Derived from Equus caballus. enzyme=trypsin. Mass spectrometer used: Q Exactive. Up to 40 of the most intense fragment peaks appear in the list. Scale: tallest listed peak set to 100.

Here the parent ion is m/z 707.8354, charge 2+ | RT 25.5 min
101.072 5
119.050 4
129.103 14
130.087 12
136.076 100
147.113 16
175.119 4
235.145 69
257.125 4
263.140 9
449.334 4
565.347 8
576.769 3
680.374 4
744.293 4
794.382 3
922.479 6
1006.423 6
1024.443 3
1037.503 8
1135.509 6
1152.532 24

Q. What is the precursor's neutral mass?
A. The expression (m/z − 1.00728) × 2 evaluates to 1413.656 Da.

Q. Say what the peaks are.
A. 147.11 y1 +K, 565.35 y4 +RYV, 680.37 y5 +D, 922.48 y7 +NQ, 1037.50 y8 +D, 1152.53 y9 +D, 576.77 y9^2+, 263.14 b2 +YV, 1006.42 b8, 129.10 y1-18, 130.09 y1-17, 1135.51 y9-17, 235.15 a2, 101.07 Imm-Q, 136.08 Imm-Y

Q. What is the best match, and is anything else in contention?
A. YVDDNQDRYVK
Posterior probability: 0.99

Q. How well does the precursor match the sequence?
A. Using the theoretical m/z of 707.8335, one obtains an error of +2.7 ppm.